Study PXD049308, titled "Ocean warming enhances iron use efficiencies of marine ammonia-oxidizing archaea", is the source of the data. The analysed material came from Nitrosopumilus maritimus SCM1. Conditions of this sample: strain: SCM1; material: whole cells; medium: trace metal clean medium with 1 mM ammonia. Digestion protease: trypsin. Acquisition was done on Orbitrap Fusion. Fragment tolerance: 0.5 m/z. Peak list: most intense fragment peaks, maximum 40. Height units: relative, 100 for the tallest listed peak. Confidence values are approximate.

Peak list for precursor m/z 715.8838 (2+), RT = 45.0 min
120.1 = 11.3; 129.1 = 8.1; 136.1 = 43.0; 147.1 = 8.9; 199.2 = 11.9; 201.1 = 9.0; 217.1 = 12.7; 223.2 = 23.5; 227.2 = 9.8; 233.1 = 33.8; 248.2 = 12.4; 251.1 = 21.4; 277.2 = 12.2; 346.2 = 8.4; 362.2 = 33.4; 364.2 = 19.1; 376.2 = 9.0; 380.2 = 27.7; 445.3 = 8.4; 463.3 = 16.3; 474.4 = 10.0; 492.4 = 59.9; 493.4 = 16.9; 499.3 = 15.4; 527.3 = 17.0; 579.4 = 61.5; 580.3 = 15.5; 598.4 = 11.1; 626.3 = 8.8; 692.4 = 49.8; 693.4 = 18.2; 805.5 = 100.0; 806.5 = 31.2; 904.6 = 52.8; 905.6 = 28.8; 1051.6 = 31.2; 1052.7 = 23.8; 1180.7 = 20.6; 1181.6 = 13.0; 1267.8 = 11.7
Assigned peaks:
805.5 → y7
579.4 → y5
492.4 → y4
904.6 → y8
692.4 → y6
233.1 → b2-H2O
362.2 → b3-H2O
806.5 → y7+i
1051.6 → y9
905.6 → y8+i
380.2 → b3
1052.7 → y9+i
223.2 → a2
251.1 → b2
1180.7 → y10
693.4 → y6+i
527.3 → b4
493.4 → y4+i
580.3 → y5+i
499.3 → a4
1181.6 → y10+i
248.2 → y2
1267.8 → y11
120.1 → Imm-F
598.4 → a5
474.4 → y4-H2O
147.1 → y1
626.3 → b5
129.1 → y1-H2O
Peptide call: YSEFVILSPFTK (prob. 99%)
PTMs: none
Formula: C70H103N13O19
Matched intensity: 83%
Bond coverage: 10 of 11
Protein: Aspartate/glutamate/uridylate kinase (Nmar_0193, A9A1W8)
Position in protein: 353-364
Species: Nitrosopumilus maritimus
Precursor neutral mass: 1429.753 Da
Order taken from the database: P9-F10